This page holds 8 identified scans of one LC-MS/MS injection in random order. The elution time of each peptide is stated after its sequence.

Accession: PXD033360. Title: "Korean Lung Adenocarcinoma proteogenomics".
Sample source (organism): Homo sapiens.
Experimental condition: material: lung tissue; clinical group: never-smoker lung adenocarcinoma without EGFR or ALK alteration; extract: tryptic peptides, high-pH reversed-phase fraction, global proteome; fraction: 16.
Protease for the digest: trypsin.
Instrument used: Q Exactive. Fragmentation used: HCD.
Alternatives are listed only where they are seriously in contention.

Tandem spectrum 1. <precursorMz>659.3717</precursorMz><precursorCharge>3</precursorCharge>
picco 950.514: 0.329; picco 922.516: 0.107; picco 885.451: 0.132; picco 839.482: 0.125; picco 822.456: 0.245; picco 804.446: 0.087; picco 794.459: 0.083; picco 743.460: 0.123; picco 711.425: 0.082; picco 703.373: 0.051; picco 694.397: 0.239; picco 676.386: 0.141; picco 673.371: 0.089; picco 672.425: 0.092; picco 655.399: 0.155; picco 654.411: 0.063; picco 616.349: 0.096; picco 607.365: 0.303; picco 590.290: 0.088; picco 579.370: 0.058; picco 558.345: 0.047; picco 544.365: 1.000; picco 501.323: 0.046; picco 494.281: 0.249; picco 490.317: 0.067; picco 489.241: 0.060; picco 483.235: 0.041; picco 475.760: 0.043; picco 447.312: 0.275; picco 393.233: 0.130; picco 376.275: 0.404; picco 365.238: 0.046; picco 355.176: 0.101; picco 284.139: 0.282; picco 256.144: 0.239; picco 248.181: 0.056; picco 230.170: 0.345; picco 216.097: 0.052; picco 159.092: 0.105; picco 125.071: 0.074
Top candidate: (tmt)-YTLSQQPWAQPAK(tmt), probability 0.99
Fragment annotation:
picco 950.514: 0.329 b6; picco 922.516: 0.107 a6; picco 885.451: 0.132 ?; picco 839.482: 0.125 ?; picco 822.456: 0.245 b5; picco 804.446: 0.087 b5-H2O; picco 794.459: 0.083 a5; picco 743.460: 0.123 y5; picco 711.425: 0.082 ?; picco 703.373: 0.051 ?; picco 694.397: 0.239 b4; picco 676.386: 0.141 b4-H2O; picco 673.371: 0.089 ?; picco 672.425: 0.092 y4; picco 655.399: 0.155 y4-NH3; picco 654.411: 0.063 y4-H2O; picco 616.349: 0.096 ?; picco 607.365: 0.303 b3; picco 590.290: 0.088 ?; picco 579.370: 0.058 a3; picco 558.345: 0.047 ?; picco 544.365: 1.000 y3; picco 501.323: 0.046 ?; picco 494.281: 0.249 b2; picco 490.317: 0.067 ?; picco 489.241: 0.060 ?; picco 483.235: 0.041 internal QPWA; picco 475.760: 0.043 ?; picco 447.312: 0.275 y2; picco 393.233: 0.130 b1; picco 376.275: 0.404 y1; picco 365.238: 0.046 a1; picco 355.176: 0.101 internal PWA; picco 284.139: 0.282 internal PW; picco 256.144: 0.239 internal PW-CO; picco 248.181: 0.056 ?; picco 230.170: 0.345 tag ion; picco 216.097: 0.052 internal SQ; picco 159.092: 0.105 immonium W; picco 125.071: 0.074 ?
RT (min): 145.9

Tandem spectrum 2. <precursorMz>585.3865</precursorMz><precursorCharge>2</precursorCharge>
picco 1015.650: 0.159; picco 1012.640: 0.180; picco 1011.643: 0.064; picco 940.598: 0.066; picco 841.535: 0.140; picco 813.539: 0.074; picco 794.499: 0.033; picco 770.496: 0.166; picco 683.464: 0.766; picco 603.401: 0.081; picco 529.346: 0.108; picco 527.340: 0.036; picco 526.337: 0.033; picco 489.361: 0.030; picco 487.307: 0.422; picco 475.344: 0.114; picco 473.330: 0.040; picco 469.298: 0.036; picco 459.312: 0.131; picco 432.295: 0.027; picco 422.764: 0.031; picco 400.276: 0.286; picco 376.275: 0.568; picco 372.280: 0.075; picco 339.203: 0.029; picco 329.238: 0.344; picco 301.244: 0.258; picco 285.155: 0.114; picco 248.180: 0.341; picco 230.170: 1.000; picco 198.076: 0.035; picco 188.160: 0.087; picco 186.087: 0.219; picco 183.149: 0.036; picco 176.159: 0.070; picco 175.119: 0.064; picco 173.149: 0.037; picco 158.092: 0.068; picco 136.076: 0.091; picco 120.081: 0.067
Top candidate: (tmt)-VASPPIK(tmt), probability 0.95
Fragment annotation:
picco 1015.650: 0.159 ?; picco 1012.640: 0.180 ?; picco 1011.643: 0.064 ?; picco 940.598: 0.066 ?; picco 841.535: 0.140 y6; picco 813.539: 0.074 ?; picco 794.499: 0.033 b6; picco 770.496: 0.166 y5; picco 683.464: 0.766 y4; picco 603.401: 0.081 ?; picco 529.346: 0.108 ?; picco 527.340: 0.036 ?; picco 526.337: 0.033 ?; picco 489.361: 0.030 y2; picco 487.307: 0.422 b3; picco 475.344: 0.114 ?; picco 473.330: 0.040 ?; picco 469.298: 0.036 b3-H2O; picco 459.312: 0.131 a3; picco 432.295: 0.027 ?; picco 422.764: 0.031 ?; picco 400.276: 0.286 b2; picco 376.275: 0.568 y1; picco 372.280: 0.075 a2; picco 339.203: 0.029 ?; picco 329.238: 0.344 b1; picco 301.244: 0.258 a1; picco 285.155: 0.114 ?; picco 248.180: 0.341 ?; picco 230.170: 1.000 tag ion; picco 198.076: 0.035 ?; picco 188.160: 0.087 ?; picco 186.087: 0.219 ?; picco 183.149: 0.036 ?; picco 176.159: 0.070 ?; picco 175.119: 0.064 ?; picco 173.149: 0.037 ?; picco 158.092: 0.068 ?; picco 136.076: 0.091 ?; picco 120.081: 0.067 ?
RT (min): 116.1

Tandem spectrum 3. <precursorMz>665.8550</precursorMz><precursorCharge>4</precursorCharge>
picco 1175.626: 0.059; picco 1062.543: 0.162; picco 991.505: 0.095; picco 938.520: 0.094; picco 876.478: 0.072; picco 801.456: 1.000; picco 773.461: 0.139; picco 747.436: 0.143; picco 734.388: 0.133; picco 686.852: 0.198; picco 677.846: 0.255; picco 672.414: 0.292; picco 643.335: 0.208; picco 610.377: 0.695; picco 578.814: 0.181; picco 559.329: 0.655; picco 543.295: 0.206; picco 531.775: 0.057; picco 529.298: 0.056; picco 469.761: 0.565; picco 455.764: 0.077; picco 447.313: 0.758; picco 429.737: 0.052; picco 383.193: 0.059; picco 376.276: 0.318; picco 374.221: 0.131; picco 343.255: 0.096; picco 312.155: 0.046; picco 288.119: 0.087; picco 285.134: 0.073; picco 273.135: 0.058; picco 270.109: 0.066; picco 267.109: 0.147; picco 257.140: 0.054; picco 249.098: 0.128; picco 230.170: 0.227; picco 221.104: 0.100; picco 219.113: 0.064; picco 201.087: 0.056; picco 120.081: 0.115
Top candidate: (tmt)-ITDLEHFAESLIADEHYAK(tmt), probability 0.99
Fragment annotation:
picco 1175.626: 0.059 y8; picco 1062.543: 0.162 y7; picco 991.505: 0.095 y6; picco 938.520: 0.094 b6; picco 876.478: 0.072 y5; picco 801.456: 1.000 b5; picco 773.461: 0.139 a5; picco 747.436: 0.143 y4; picco 734.388: 0.133 b11-H2O++; picco 686.852: 0.198 b10++; picco 677.846: 0.255 b10-H2O++; picco 672.414: 0.292 b4; picco 643.335: 0.208 b9++; picco 610.377: 0.695 y3; picco 578.814: 0.181 b8++; picco 559.329: 0.655 b3; picco 543.295: 0.206 b7++; picco 531.775: 0.057 y7++; picco 529.298: 0.056 ?; picco 469.761: 0.565 b6++; picco 455.764: 0.077 ?; picco 447.313: 0.758 y2; picco 429.737: 0.052 y5-H2O++; picco 383.193: 0.059 ?; picco 376.276: 0.318 y1; picco 374.221: 0.131 y4++; picco 343.255: 0.096 b1; picco 312.155: 0.046 ?; picco 288.119: 0.087 internal AES; picco 285.134: 0.073 internal HF; picco 273.135: 0.058 ?; picco 270.109: 0.066 internal AES-H2O; picco 267.109: 0.147 internal EH; picco 257.140: 0.054 internal HF-CO; picco 249.098: 0.128 internal EH-H2O; picco 230.170: 0.227 tag ion; picco 221.104: 0.100 ?; picco 219.113: 0.064 internal FA; picco 201.087: 0.056 internal AE; picco 120.081: 0.115 immonium F
RT (min): 175.1

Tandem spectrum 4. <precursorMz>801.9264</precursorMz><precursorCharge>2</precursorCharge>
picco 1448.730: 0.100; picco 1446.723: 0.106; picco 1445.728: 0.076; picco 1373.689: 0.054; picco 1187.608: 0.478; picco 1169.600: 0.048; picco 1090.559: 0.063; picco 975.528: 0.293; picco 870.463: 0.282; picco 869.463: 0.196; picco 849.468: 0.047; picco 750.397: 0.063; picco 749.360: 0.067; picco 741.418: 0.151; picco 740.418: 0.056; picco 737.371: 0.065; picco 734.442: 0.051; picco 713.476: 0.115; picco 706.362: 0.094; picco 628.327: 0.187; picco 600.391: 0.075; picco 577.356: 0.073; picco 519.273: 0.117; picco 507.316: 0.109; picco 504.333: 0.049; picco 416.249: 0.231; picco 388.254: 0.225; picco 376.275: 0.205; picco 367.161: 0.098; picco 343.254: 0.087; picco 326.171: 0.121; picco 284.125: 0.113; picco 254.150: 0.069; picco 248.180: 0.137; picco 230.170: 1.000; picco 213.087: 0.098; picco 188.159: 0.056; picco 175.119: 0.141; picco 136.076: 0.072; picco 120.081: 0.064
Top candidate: (tmt)-WPDLLTEMVNR, probability 0.99
Fragment annotation:
picco 1448.730: 0.100 ?; picco 1446.723: 0.106 ?; picco 1445.728: 0.076 ?; picco 1373.689: 0.054 ?; picco 1187.608: 0.478 y10; picco 1169.600: 0.048 y10-H2O; picco 1090.559: 0.063 y9; picco 975.528: 0.293 y8; picco 870.463: 0.282 ?; picco 869.463: 0.196 ?; picco 849.468: 0.047 ?; picco 750.397: 0.063 ?; picco 749.360: 0.067 y6; picco 741.418: 0.151 b4; picco 740.418: 0.056 ?; picco 737.371: 0.065 ?; picco 734.442: 0.051 ?; picco 713.476: 0.115 ?; picco 706.362: 0.094 ?; picco 628.327: 0.187 b3; picco 600.391: 0.075 ?; picco 577.356: 0.073 ?; picco 519.273: 0.117 y4; picco 507.316: 0.109 ?; picco 504.333: 0.049 ?; picco 416.249: 0.231 b1; picco 388.254: 0.225 a1; picco 376.275: 0.205 ?; picco 367.161: 0.098 ?; picco 343.254: 0.087 ?; picco 326.171: 0.121 internal PDL; picco 284.125: 0.113 ?; picco 254.150: 0.069 ?; picco 248.180: 0.137 ?; picco 230.170: 1.000 tag ion; picco 213.087: 0.098 ?; picco 188.159: 0.056 ?; picco 175.119: 0.141 y1; picco 136.076: 0.072 ?; picco 120.081: 0.064 ?
RT (min): 174.8

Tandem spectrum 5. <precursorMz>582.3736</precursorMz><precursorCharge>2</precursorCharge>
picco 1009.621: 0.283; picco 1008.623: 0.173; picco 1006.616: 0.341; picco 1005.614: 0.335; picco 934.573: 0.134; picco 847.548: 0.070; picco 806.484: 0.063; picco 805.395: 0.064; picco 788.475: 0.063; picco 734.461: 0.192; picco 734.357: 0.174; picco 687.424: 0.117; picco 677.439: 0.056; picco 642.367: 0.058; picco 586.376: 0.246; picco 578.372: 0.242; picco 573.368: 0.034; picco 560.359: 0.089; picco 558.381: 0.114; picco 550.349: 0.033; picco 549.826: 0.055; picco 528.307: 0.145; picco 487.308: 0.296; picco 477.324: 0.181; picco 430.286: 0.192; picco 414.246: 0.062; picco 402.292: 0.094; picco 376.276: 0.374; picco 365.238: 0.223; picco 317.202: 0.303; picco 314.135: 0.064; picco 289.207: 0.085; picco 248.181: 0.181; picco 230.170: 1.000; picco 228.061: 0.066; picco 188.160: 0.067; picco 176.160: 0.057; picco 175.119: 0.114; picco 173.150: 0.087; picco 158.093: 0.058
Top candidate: (tmt)-SLGVTTK(tmt), probability 0.99
Fragment annotation:
picco 1009.621: 0.283 ?; picco 1008.623: 0.173 ?; picco 1006.616: 0.341 ?; picco 1005.614: 0.335 ?; picco 934.573: 0.134 ?; picco 847.548: 0.070 y6; picco 806.484: 0.063 ?; picco 805.395: 0.064 ?; picco 788.475: 0.063 b6; picco 734.461: 0.192 y5; picco 734.357: 0.174 ?; picco 687.424: 0.117 b5; picco 677.439: 0.056 y4; picco 642.367: 0.058 ?; picco 586.376: 0.246 b4; picco 578.372: 0.242 y3; picco 573.368: 0.034 p-H2O++; picco 560.359: 0.089 y3-H2O; picco 558.381: 0.114 a4; picco 550.349: 0.033 ?; picco 549.826: 0.055 ?; picco 528.307: 0.145 ?; picco 487.308: 0.296 b3; picco 477.324: 0.181 y2; picco 430.286: 0.192 b2; picco 414.246: 0.062 ?; picco 402.292: 0.094 a2; picco 376.276: 0.374 y1; picco 365.238: 0.223 ?; picco 317.202: 0.303 b1; picco 314.135: 0.064 ?; picco 289.207: 0.085 a1; picco 248.181: 0.181 ?; picco 230.170: 1.000 tag ion; picco 228.061: 0.066 ?; picco 188.160: 0.067 ?; picco 176.160: 0.057 ?; picco 175.119: 0.114 ?; picco 173.150: 0.087 ?; picco 158.093: 0.058 ?
RT (min): 111.1

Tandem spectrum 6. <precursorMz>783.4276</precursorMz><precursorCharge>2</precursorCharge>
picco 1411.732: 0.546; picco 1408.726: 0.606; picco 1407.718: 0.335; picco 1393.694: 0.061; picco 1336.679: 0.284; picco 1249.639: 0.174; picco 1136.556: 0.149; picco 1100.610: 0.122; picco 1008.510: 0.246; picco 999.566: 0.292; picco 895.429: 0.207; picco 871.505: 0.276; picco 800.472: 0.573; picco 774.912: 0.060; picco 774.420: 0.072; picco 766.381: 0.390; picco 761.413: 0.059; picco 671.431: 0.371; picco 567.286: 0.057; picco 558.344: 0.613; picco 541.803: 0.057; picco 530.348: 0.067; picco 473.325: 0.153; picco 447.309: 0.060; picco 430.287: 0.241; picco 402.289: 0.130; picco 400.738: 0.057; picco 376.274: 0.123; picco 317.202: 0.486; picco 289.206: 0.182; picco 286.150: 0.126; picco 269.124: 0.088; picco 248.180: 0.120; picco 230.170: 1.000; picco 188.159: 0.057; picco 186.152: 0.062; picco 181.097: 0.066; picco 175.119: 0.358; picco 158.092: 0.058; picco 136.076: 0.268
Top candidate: (tmt)-SLQLEAQTYQR, probability 0.99
Fragment annotation:
picco 1411.732: 0.546 ?; picco 1408.726: 0.606 ?; picco 1407.718: 0.335 ?; picco 1393.694: 0.061 ?; picco 1336.679: 0.284 ?; picco 1249.639: 0.174 y10; picco 1136.556: 0.149 y9; picco 1100.610: 0.122 b8; picco 1008.510: 0.246 y8; picco 999.566: 0.292 b7; picco 895.429: 0.207 y7; picco 871.505: 0.276 b6; picco 800.472: 0.573 b5; picco 774.912: 0.060 p-NH3++; picco 774.420: 0.072 p-H2O++; picco 766.381: 0.390 y6; picco 761.413: 0.059 ?; picco 671.431: 0.371 b4; picco 567.286: 0.057 y4; picco 558.344: 0.613 b3; picco 541.803: 0.057 ?; picco 530.348: 0.067 a3; picco 473.325: 0.153 ?; picco 447.309: 0.060 ?; picco 430.287: 0.241 b2; picco 402.289: 0.130 a2; picco 400.738: 0.057 ?; picco 376.274: 0.123 ?; picco 317.202: 0.486 b1; picco 289.206: 0.182 a1; picco 286.150: 0.126 y2-NH3; picco 269.124: 0.088 ?; picco 248.180: 0.120 ?; picco 230.170: 1.000 tag ion; picco 188.159: 0.057 ?; picco 186.152: 0.062 ?; picco 181.097: 0.066 ?; picco 175.119: 0.358 y1; picco 158.092: 0.058 y1-NH3; picco 136.076: 0.268 immonium Y
RT (min): 124.5

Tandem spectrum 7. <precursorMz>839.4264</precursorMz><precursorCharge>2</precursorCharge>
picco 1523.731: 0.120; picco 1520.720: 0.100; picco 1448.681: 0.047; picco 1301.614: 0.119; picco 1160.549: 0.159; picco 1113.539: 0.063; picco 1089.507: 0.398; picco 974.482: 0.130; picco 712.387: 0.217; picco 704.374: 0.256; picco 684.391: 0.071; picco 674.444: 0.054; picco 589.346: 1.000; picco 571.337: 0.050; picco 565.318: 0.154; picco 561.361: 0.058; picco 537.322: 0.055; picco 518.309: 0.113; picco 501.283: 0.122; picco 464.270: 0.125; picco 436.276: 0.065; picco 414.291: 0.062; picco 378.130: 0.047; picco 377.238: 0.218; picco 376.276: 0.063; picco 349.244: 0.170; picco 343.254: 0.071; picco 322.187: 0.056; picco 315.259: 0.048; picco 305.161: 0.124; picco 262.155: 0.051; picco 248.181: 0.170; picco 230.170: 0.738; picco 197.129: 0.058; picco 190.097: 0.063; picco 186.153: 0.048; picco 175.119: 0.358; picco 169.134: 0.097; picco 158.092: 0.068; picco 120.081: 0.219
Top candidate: (tmt)-FSTFFDDAPVFR, probability 0.99
Fragment annotation:
picco 1523.731: 0.120 ?; picco 1520.720: 0.100 ?; picco 1448.681: 0.047 ?; picco 1301.614: 0.119 y11; picco 1160.549: 0.159 b8; picco 1113.539: 0.063 y9; picco 1089.507: 0.398 b7; picco 974.482: 0.130 b6; picco 712.387: 0.217 b4; picco 704.374: 0.256 y6; picco 684.391: 0.071 a4; picco 674.444: 0.054 ?; picco 589.346: 1.000 y5; picco 571.337: 0.050 ?; picco 565.318: 0.154 b3; picco 561.361: 0.058 ?; picco 537.322: 0.055 a3; picco 518.309: 0.113 y4; picco 501.283: 0.122 y4-NH3; picco 464.270: 0.125 b2; picco 436.276: 0.065 a2; picco 414.291: 0.062 ?; picco 378.130: 0.047 internal FDD; picco 377.238: 0.218 b1; picco 376.276: 0.063 ?; picco 349.244: 0.170 a1; picco 343.254: 0.071 ?; picco 322.187: 0.056 y2; picco 315.259: 0.048 ?; picco 305.161: 0.124 y2-NH3; picco 262.155: 0.051 ?; picco 248.181: 0.170 ?; picco 230.170: 0.738 tag ion; picco 197.129: 0.058 internal PV; picco 190.097: 0.063 ?; picco 186.153: 0.048 ?; picco 175.119: 0.358 y1; picco 169.134: 0.097 internal PV-CO; picco 158.092: 0.068 y1-NH3; picco 120.081: 0.219 immonium F
RT (min): 173.8

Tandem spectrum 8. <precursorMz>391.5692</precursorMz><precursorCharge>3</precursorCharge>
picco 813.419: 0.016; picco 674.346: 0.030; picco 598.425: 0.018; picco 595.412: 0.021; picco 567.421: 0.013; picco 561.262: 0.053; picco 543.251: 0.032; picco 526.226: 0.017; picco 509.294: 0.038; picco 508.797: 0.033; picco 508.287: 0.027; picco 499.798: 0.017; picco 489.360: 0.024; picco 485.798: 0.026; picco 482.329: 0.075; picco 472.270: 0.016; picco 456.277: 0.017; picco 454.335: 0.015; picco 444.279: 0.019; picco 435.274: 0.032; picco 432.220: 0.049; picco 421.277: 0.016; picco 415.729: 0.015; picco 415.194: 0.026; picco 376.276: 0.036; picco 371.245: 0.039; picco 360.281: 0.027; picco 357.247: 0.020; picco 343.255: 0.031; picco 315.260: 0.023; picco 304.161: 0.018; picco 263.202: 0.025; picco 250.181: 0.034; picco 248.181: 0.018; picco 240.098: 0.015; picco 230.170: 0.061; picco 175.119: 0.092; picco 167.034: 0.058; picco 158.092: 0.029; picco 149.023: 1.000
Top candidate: (tmt)-IRIEQER, probability 0.90; (tmt)-LRLEQER, probability 0.10
I/L variants: identical fragment masses.
Fragment annotation (top candidate):
picco 813.419: 0.016 y6-NH3; picco 674.346: 0.030 y5; picco 598.425: 0.018 ?; picco 595.412: 0.021 b3-NH3; picco 567.421: 0.013 ?; picco 561.262: 0.053 y4; picco 543.251: 0.032 y4-H2O; picco 526.226: 0.017 ?; picco 509.294: 0.038 ?; picco 508.797: 0.033 ?; picco 508.287: 0.027 ?; picco 499.798: 0.017 b6++; picco 489.360: 0.024 ?; picco 485.798: 0.026 ?; picco 482.329: 0.075 b2-NH3; picco 472.270: 0.016 ?; picco 456.277: 0.017 ?; picco 454.335: 0.015 ?; picco 444.279: 0.019 ?; picco 435.274: 0.032 b5++; picco 432.220: 0.049 y3; picco 421.277: 0.016 ?; picco 415.729: 0.015 y6++; picco 415.194: 0.026 y3-NH3; picco 376.276: 0.036 ?; picco 371.245: 0.039 b4++; picco 360.281: 0.027 ?; picco 357.247: 0.020 ?; picco 343.255: 0.031 b1; picco 315.260: 0.023 a1; picco 304.161: 0.018 y2; picco 263.202: 0.025 ?; picco 250.181: 0.034 b2++; picco 248.181: 0.018 ?; picco 240.098: 0.015 ?; picco 230.170: 0.061 tag ion; picco 175.119: 0.092 y1; picco 167.034: 0.058 ?; picco 158.092: 0.029 y1-NH3; picco 149.023: 1.000 ?
RT (min): 88.3